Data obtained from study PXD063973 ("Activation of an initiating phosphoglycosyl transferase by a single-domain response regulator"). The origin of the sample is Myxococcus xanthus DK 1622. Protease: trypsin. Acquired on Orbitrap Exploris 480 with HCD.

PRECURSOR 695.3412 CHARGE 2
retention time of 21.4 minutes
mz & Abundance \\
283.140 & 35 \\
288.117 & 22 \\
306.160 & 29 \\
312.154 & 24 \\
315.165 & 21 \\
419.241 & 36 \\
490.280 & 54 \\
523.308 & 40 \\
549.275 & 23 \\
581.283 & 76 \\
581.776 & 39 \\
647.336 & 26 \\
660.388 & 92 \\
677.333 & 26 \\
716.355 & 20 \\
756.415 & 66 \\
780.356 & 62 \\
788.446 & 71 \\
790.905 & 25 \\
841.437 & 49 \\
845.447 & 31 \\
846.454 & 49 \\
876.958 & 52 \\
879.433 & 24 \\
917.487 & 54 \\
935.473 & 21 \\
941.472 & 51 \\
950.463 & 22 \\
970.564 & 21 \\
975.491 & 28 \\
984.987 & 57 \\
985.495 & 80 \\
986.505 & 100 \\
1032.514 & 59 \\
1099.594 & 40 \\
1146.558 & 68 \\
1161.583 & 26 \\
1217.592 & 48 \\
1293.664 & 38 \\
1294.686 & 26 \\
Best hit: TAANDEQGLALMR (near certain, 99%)
Monoisotopic mass: 1388.6718 Da | Intensity explained: 29% | Taxon: Myxococcus xanthus | Termini: one end was not made by the enzyme | Residues whose order the peaks leave open: T1-A2, G8-L9, M12-R13
Annotation: y_2 306.160, y_3 419.241, y_4 490.280, y_6 660.388, y_7 788.446, y_8 917.487, y_9 1032.514, y_10 1146.558, y_11 1217.592